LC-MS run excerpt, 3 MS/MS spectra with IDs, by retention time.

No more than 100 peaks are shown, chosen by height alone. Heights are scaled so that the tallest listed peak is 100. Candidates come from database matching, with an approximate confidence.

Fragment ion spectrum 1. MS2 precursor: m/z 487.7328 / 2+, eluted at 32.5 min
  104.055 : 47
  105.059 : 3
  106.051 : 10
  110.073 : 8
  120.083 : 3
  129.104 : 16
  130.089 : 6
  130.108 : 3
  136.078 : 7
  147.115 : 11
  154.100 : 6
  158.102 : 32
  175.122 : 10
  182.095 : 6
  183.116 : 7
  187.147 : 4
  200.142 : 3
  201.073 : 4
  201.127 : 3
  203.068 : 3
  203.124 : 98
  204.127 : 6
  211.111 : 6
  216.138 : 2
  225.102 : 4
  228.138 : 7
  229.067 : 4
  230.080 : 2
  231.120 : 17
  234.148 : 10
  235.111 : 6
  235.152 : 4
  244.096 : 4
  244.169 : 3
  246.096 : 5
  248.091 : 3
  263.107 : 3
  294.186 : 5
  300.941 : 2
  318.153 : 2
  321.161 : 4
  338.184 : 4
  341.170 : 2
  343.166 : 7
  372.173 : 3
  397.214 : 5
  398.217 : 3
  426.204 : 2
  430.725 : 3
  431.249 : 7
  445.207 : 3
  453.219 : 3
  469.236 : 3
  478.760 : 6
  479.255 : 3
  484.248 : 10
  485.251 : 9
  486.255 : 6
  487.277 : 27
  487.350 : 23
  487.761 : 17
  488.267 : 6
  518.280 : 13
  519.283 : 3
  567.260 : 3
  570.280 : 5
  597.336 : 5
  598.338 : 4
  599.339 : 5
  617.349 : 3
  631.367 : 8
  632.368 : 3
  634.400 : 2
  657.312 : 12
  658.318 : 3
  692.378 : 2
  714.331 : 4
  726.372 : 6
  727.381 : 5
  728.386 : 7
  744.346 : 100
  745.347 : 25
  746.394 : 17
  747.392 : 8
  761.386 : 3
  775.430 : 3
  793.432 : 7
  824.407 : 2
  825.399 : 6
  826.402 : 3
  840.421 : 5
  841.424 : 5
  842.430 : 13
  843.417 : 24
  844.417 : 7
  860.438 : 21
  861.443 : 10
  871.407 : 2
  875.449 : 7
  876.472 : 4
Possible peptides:
* MVSSTMYR (99%)
Fragment matches:
ion	m/z
y6	744.35
a2	203.12
imm(M)	104.06
y6 13C	745.35
y7	843.42
b2	231.12
y5	657.31
y1	175.12
y7 13C	844.42
imm(Y)	136.08
y7-H2O	825.40
a2 13C	204.13
y4	570.28
y2-NH3	321.16
y2	338.18
imm(M) 13C	105.06
y7-H2O 13C	826.40
y5 13C	658.32
b3	318.15
Looks chimeric with: MNELSYSK [z=2] - y1 147.12, y2 234.15, b2 246.10, y3 397.21, y4 484.25, y5 597.34, y7 840.42

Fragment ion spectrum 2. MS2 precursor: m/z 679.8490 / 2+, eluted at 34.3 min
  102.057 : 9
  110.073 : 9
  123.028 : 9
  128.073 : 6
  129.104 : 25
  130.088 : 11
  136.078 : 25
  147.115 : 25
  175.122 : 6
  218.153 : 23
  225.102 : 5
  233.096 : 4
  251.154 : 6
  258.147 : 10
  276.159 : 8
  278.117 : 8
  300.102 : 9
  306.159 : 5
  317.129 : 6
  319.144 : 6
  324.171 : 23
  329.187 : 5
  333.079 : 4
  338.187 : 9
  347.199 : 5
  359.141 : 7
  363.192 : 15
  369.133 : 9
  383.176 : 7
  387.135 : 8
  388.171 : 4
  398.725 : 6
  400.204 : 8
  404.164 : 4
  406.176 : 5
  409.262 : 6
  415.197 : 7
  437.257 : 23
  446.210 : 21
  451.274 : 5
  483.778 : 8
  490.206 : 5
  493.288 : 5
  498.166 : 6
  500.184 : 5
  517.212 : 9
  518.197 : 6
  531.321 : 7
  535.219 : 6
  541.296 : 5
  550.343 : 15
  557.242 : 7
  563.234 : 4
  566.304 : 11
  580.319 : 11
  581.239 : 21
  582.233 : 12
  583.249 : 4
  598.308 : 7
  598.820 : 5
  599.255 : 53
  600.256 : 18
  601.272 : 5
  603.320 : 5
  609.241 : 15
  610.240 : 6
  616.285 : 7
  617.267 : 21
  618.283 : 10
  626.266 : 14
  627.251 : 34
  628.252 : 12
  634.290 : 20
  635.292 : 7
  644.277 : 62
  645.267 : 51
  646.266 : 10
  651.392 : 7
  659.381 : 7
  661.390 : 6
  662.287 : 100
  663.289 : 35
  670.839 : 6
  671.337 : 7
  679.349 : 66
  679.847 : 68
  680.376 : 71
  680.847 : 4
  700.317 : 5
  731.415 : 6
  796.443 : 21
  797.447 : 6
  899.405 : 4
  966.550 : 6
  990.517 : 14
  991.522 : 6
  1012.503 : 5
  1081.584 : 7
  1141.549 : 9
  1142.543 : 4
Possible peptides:
* YNDGIHQALEAK (99%)
Fragment matches:
ion	m/z
precursor 2+	679.85
imm(Y)	136.08
y1	147.12
y1-H2O	129.10
y2	218.15
y7	796.44
y1-NH3	130.09
imm(E)	102.06
b10	1141.55
imm(H)	110.07
b2	278.12
y9 2+	483.78
y10	1081.58
y11 2+	598.31
y5	531.32
y6	659.38
precursor-NH3 2+	671.34
y9	966.55
y7 2+	398.73
precursor-H2O 2+	670.84
y7 13C	797.45
y10 2+	541.30
y3-H2O	329.19
y3	347.20
b6	700.32
b7-NH3 2+	406.18
b9	1012.50
b8	899.41
b10 13C	1142.54

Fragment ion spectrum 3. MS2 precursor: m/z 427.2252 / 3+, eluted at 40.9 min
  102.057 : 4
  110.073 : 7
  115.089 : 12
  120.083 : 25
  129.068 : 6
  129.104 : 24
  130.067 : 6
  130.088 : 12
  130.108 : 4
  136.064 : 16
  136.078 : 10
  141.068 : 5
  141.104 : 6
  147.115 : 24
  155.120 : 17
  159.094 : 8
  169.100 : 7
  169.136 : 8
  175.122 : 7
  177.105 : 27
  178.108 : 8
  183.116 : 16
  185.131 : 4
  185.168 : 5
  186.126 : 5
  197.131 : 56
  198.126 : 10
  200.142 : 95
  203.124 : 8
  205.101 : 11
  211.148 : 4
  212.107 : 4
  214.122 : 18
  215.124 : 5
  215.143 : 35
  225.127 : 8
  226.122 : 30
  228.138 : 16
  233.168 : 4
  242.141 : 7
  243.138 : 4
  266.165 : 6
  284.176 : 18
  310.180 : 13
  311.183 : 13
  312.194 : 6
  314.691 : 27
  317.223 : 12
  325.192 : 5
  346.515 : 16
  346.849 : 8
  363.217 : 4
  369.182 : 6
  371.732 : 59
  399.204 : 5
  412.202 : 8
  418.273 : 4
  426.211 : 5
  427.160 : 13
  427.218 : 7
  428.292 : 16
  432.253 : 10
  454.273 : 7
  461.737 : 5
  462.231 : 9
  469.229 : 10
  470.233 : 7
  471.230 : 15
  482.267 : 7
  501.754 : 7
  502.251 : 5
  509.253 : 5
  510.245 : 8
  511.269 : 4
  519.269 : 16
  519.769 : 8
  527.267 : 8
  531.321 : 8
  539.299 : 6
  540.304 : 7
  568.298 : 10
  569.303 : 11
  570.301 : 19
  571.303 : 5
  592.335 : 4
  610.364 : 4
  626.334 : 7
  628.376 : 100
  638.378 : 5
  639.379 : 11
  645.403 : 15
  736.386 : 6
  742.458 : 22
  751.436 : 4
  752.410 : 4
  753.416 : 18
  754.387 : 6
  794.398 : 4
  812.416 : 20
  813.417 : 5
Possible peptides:
* ELPQWVQDHK (90%)
Fragment matches:
ion	m/z
a2	215.14
y1-H2O	129.10
y1	147.12
y6	812.42
y2	284.18
y8 2+	519.27
y8 3+	346.52
y1-NH3	130.09
y7-NH3 2+	462.23
y8 3+ 13C	346.85
y8 2+ 13C	519.77
imm(W)	159.09
b2-H2O	225.13
y4	527.27
y5	626.33
imm(H)	110.07
y2-H2O	266.17
a3	312.19
y7-H2O 2+	461.74
y3	399.20
y4-H2O	509.25
y6 13C	813.42
b2	243.14
a1	102.06
y6-H2O	794.40
y1-H2O 13C	130.11

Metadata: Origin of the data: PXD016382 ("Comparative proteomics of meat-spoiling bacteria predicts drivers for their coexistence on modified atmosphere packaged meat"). Sample details: material: bacterial cells; medium: meat simulation medium; time: exponential growth phase. Digested with trypsin. Tandem mass spectra were obtained on Q Exactive HF-X by means of HCD fragmentation.